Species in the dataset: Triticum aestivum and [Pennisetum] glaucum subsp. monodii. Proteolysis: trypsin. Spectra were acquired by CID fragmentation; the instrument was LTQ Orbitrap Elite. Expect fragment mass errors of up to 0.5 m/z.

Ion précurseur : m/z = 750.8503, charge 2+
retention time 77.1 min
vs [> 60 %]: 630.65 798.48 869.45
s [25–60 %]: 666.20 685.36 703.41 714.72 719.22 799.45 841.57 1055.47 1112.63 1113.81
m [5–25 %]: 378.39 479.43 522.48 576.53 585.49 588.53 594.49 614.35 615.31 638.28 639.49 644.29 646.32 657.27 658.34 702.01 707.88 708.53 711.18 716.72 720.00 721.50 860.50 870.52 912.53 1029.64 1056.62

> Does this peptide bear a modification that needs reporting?
No modification to report.

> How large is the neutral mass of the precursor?
Computed: 1499.686 Da. Method: (m/z − 1.00728) × 2.

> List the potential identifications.
GLAFGGEAGFDTSSGK
Certainty: near certain

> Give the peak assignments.
- 378.39: y4+
- 479.43: y5+
- 594.49: y6+
- 614.35: b7-H2O+
- 630.65: y13++
- 666.20: y14++
- 685.36: b8-H2O+
- 703.41: b8+
- 798.48: y8+
- 799.45: y8+ isotope
- 869.45: y9+
- 870.52: y9+ isotope
- 1055.47: y11+
- 1056.62: y11+ isotope
- 1112.63: y12+
- 1113.81: y12+ isotope